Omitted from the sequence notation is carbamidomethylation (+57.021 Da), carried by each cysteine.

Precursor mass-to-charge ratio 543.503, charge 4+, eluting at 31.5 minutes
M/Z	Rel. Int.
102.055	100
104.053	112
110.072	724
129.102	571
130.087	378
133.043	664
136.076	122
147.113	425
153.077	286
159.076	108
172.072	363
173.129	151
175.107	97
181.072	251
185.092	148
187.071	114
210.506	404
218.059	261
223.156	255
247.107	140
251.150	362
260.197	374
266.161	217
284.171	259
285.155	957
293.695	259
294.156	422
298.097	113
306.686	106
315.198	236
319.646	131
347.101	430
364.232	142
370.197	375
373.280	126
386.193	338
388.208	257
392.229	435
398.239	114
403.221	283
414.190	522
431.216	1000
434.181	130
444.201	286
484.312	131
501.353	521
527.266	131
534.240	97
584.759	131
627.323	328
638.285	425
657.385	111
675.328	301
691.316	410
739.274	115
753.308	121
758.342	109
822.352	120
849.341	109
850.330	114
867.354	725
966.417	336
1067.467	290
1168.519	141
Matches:
#1 [Carbamyl]-HIHLICGETTVNDGHCHK | medium, 80%
Measured neutral mass: 2169.983 Da
Fragment matches: y_1 = 147.11, y_2 = 284.17, y_3 = 444.20, y_5 = 638.29, y_5 2+ = 319.65, y_6 = 753.31, y_7 = 867.35, y_7 2+ = 434.18, y_8 = 966.42, y_9 = 1067.47, y_9 2+ = 534.24, y_10 = 1168.52, y_10 2+ = 584.76, b_1 = 181.07, b_2 = 294.16, b_3 = 431.22, b_5 = 657.39, y_1-H2O = 129.10, y_1-NH3 = 130.09, y_7-H2O = 849.34, y_7-NH3 = 850.33, a_1 = 153.08, a_2 = 266.16, a_3 = 403.22, internal GE-CO = 159.08, internal GE = 187.07, internal CG = 218.06, internal IH-CO = 223.16, internal IH = 251.15, internal HC = 298.10, internal CGE = 347.10, internal IHL = 364.23, imm E = 102.06, imm H = 110.07, imm C(cam) = 133.04

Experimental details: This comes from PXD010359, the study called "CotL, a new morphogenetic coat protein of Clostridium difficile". Species sampled: Clostridioides difficile 630. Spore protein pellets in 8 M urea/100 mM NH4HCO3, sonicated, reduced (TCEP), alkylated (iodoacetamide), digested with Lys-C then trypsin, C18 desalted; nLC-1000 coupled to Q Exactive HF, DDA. Sample details: strain: 630; material: spores; extract: total spore proteins, urea 8 M. The digestion used trypsin. The spectra come from Q Exactive HF, and fragmentation was by HCD.